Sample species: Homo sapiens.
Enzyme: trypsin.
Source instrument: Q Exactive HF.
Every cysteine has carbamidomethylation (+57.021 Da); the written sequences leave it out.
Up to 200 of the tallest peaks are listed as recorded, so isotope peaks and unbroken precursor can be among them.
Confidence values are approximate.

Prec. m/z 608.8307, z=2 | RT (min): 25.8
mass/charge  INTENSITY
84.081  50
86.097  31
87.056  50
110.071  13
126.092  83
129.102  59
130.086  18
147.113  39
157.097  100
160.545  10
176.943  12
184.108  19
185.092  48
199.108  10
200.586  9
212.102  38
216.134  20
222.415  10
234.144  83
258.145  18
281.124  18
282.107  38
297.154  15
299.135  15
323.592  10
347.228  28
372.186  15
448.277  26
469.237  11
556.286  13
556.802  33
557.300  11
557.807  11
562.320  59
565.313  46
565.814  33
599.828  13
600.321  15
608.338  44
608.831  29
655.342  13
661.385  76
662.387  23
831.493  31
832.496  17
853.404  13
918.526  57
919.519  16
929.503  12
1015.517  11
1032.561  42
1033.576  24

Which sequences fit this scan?
SPNSK[+42.0106]VNTLSK, probability 0.99

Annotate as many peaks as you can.
y1+ = 147.113 | y2+ = 234.144 | y3+ = 347.228 | y4+ = 448.277 | y5+ = 562.320 | y6+ = 661.385 | y7+ = 831.493 | y8+ = 918.526 | y9+ = 1032.561 | y10++ = 565.313 | b2+ = 185.092 | b3+ = 299.135 | b6+ = 655.342 | y1-H2O+ = 129.102 | y1-NH3+ = 130.086 | y2-H2O+ = 216.134 | y10-NH3++ = 556.802 | b3-H2O+ = 281.124 | b3-NH3+ = 282.107 | b8-NH3+ = 853.404 | a2+ = 157.097 | precursor-H2O++ = 599.828 | precursor-NH3++ = 600.321 | precursor++ = 608.831 | int PN-CO = 184.108 | int PN = 212.102 | int SK[+42.0106] = 258.145 | int NSK[+42.0106] = 372.186 | int PNSK[+42.0106] = 469.237 | imm. K-NH3 = 84.081 | imm. L/I = 86.097 | imm. N = 87.056 | imm. K(ac)-NH3 = 126.092 | y10-NH3++ isotope = 557.300 | y10++ isotope = 565.814 | y6+ isotope = 662.387 | y7+ isotope = 832.496